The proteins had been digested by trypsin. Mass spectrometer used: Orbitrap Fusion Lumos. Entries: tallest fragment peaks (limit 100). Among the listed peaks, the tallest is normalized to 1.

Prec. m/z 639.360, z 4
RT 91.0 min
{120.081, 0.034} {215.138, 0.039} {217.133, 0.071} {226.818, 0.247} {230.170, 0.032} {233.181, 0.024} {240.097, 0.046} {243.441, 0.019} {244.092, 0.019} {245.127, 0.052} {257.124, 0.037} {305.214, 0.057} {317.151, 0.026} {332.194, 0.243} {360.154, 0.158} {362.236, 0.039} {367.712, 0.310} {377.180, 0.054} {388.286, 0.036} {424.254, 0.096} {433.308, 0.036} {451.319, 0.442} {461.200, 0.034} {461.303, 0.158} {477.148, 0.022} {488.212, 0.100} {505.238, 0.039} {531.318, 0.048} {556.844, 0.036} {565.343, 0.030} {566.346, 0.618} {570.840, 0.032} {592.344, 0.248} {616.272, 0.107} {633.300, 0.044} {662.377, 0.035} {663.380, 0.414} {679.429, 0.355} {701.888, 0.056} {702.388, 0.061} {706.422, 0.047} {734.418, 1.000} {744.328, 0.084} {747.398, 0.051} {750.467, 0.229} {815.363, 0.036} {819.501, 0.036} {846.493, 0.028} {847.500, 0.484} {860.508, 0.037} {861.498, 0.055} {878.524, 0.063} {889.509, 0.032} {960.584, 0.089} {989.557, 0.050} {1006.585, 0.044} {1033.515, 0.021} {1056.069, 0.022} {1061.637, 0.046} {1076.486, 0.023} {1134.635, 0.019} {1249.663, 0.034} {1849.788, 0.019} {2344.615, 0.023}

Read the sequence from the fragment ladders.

In neutral form, the 4+ precursor at m/z 639.360 has a mass of 2553.411 Da.

y series, read from the C-terminus, beginning at water plus a proton (19.018):
y1 451.319: +432.301 = K(+304.21)
y2 566.346: +115.027 = D
y3 679.429: +113.083 = L/I
y4 750.467: +71.038 = A
y5 878.524: +128.057 = Q
y6 1006.585: +128.061 = Q
y7 1134.635: +128.050 = Q
y8 1249.663: +115.028 = D
From the final y ion to the full peptide (MH+): 1304.76 = residues not identified by this step

b series from the N-terminal end, starting value H+ (1.007):
b1 362.236: +361.229 = G with the terminal +304.21
b2 461.303: +99.067 = V
b3 592.344: +131.041 = M
b4 663.380: +71.036 = A
b5 734.418: +71.038 = A
b6 847.500: +113.082 = L/I
b7 960.584: +113.084 = L/I
b8 1061.637: +101.053 = T

The complement of y 1249.663 lies 244.13 from b 1061.637: a gap consistent with F + P, or L/I + M

Partial sequence: (+304.21)-GVMAALLT[244.13 Da]DQQQALDK(+304.21). Read L as L or I.

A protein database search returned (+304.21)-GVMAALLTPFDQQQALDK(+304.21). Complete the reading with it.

PF weighs 244.121, for the gap of 244.13.
Total: 2553.412 Da calculated, 2553.411 Da from the precursor.

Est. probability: 99%
Peak labels:
ion	m/z
y1 +K(+304.21)	451.319
y2 +D	566.346
y3 +L	679.429
y4 +A	750.467
y5 +Q	878.524
y6 +Q	1006.585
y7 +Q	1134.635
y8 +D	1249.663
y10++ +PF	747.398
b1 +(+304.21)-G	362.236
b2 +V	461.303
b3 +M	592.344
b4 +A	663.380
b5 +A	734.418
b6 +L	847.500
b7 +L	960.584
b8 +T	1061.637
y5-H2O	860.508
y5-NH3	861.498
y6-NH3	989.557
a2	433.308
a5	706.422
a6	819.501
int(LT)	215.138
int(PF-CO)	217.133
int(DQ)	244.092
int(PF)	245.127
int(QQ)	257.124
int(PFD)	360.154
int(TPFD)	461.200
int(PFDQ)	488.212
int(PFDQQ)	616.272
int(PFDQQQ)	744.328
immonium F	120.081
intact tag	305.214